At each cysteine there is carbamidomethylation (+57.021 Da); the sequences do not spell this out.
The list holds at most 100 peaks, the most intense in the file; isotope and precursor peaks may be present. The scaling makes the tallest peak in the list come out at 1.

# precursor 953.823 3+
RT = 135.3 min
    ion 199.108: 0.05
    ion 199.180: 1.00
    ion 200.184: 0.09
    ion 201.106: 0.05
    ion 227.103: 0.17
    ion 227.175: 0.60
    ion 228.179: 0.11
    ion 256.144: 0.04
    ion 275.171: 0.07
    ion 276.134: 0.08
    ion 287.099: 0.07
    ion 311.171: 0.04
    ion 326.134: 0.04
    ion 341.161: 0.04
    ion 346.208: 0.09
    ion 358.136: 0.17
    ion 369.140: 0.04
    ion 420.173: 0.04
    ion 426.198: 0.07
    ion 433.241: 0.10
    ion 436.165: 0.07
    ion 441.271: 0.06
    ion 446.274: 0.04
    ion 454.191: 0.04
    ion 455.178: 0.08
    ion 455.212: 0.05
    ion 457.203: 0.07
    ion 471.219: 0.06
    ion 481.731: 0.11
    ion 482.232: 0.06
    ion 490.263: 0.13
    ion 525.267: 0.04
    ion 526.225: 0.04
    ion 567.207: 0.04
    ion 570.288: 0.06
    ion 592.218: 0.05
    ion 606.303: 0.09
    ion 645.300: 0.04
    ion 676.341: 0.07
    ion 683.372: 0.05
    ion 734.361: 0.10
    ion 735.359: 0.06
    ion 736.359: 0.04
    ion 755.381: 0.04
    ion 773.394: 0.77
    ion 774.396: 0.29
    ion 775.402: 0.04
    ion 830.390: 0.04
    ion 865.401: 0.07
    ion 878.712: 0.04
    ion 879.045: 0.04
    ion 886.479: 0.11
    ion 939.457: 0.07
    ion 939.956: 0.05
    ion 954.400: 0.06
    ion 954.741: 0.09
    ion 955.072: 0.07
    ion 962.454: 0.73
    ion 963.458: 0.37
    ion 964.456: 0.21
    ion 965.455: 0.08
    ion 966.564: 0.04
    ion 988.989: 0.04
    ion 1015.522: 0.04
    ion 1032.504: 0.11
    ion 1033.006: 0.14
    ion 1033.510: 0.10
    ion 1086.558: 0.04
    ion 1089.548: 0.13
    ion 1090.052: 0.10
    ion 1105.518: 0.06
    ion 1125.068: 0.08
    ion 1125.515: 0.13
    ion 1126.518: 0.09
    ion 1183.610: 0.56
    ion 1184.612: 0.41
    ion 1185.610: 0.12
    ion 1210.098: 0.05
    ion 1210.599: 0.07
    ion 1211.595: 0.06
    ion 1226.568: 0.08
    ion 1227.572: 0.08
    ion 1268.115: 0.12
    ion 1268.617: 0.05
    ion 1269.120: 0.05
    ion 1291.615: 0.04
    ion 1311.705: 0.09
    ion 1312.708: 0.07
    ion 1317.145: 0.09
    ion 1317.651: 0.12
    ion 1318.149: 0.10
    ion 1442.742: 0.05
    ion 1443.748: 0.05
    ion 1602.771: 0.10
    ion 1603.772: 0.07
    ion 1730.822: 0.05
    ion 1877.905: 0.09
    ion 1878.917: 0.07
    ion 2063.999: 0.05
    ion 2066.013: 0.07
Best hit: LIVDGNAISVFQCMKPAEIPWGSAGAK, 99%
Modifications: only the fixed ones
Molecular formula: C128H203N33O37S2
Calculated monoisotopic mass: 2858.4459 Da
Explained intensity: 60%
Backbone bonds with an ion: 20 of 26
Protein match: Glyceraldehyde-3-phosphate dehydrogenase (gapdhs, A0A8C4DAI2)
Protein positions: 106-132
Stretches of unproven order: V3-D4, G5-A7, G25-K27
Annotation: a2 (199.180) | a2 13C (200.184) | b2 (227.175) | b2 13C (228.179) | y3 (275.171) | internal FQ (276.134) | internal DGN (287.099) | internal PWG (341.161) | y4 (346.208) | internal DGNA (358.136) | internal CMK (420.173) | y5 (433.241) | internal FQC (436.165) | b4 (441.271) | y6 (490.263) | internal FQCM (567.207) | y7 (676.341) | b7 (683.372) | y8-H2O (755.381) | y8 (773.394) | y8 13C (774.396) | y8 13C2 (775.402) | y9 (886.479) | y17 2+ (939.457) | y17 2+ 13C (939.956) | y18 2+ (988.989) | y10 (1015.522) | y19 2+ (1032.504) | y19 2+ 13C (1033.006) | y19 2+ 13C2 (1033.510) | y11 (1086.558) | y12 (1183.610) | y12 13C (1184.612) | y12 13C2 (1185.610) | y23 2+ (1210.098) | y23 2+ 13C (1210.599) | y13 (1311.705) | y13 13C (1312.708) | y25 2+ (1317.145) | y25 2+ 13C (1317.651) | y25 2+ 13C2 (1318.149) | y14 (1442.742) | y14 13C (1443.748) | y15 (1602.771) | y15 13C (1603.772) | y16 (1730.822) | y17 (1877.905) | y17 13C (1878.917) | y19 (2063.999)

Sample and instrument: Sample from Dicentrarchus labrax. Digested with trypsin. These spectra were measured on Q Exactive.